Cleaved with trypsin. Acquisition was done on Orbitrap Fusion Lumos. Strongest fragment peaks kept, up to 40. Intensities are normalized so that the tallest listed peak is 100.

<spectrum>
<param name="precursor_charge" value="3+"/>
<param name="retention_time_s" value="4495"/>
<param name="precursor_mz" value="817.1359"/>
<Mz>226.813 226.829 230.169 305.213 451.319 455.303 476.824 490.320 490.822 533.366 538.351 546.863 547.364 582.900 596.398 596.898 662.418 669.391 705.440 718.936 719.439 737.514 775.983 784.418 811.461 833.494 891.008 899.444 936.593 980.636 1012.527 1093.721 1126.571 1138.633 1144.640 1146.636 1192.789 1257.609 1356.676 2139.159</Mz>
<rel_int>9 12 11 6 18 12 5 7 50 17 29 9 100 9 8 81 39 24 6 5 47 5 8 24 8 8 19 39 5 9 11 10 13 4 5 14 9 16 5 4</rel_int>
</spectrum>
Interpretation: (+304.21)-K(+304.21)TAALVMNIDDMSK(+304.21)
Certainty: firm, 99%
Elemental formula: C88[13C]21H188N20[15N]6O31S2
Theoretical neutral mass: 2448.3902 Da
Error: -1.8 ppm
Explained intensity: 82%
Backbone bonds with an ion: 12 of 13
Peaks accounted for: intact tag 305.213 | y1 451.319 | b3^2 455.303 | b4^2 490.822 | y2 538.351 | b5^2 547.364 | b6^2 596.898 | b7^2 662.418 | y3 669.391 | b8^2 719.439 | b1 737.514 | b9^2 775.983 | y4 784.418 | precursor-NH3^3 811.461 | b10^2 833.494 | b11^2 891.008 | y5 899.444 | b4 980.636 | y6 1012.527 | b5 1093.721 | y7 1126.571 | b6 1192.789 | y8 1257.609 | y9 1356.676